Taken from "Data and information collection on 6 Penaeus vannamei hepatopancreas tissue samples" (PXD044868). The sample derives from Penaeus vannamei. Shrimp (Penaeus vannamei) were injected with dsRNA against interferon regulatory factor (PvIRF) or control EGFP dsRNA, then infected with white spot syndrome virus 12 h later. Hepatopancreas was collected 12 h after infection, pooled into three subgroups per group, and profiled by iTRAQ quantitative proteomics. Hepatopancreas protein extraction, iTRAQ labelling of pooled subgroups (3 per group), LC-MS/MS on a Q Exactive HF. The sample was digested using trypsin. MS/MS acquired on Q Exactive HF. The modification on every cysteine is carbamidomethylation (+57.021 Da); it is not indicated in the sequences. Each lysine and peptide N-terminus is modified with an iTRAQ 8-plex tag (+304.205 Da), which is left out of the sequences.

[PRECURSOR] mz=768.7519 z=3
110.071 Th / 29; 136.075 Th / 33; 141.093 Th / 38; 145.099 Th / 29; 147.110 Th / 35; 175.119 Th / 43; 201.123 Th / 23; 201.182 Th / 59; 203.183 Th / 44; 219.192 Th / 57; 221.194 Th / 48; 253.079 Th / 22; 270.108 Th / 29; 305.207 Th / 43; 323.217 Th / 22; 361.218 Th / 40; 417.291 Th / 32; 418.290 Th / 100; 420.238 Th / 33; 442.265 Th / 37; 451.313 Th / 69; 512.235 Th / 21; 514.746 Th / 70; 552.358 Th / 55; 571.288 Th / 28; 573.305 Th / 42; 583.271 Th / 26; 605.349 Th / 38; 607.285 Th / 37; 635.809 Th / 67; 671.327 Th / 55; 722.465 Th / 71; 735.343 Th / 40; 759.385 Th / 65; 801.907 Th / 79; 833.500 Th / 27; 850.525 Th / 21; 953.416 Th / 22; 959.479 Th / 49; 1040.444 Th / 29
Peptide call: HMWPGDLEAIQGLTK, 90%
Modified residues: only the fixed ones
Elemental formula: C90[13C]14H166N26[15N]2O28S
Theoretical neutral mass: 2303.2557 Da
Precursor error: -9.5 ppm
Bonds covered: 11 of 14
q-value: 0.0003
Observed mass: 2303.234 Da
Explained peaks:
m/z 722.47: y4
m/z 514.75: b6^2
m/z 451.31: y1
m/z 635.81: b8^2
m/z 759.39: b3
m/z 552.36: y2
m/z 671.33: b9^2
m/z 573.31: b2
m/z 442.27: b1
m/z 110.07: imm(H)
m/z 270.11: int. PGD
m/z 571.29: b7^2
m/z 833.50: y5-17
m/z 583.27: int. PGDLEA
m/z 850.53: y5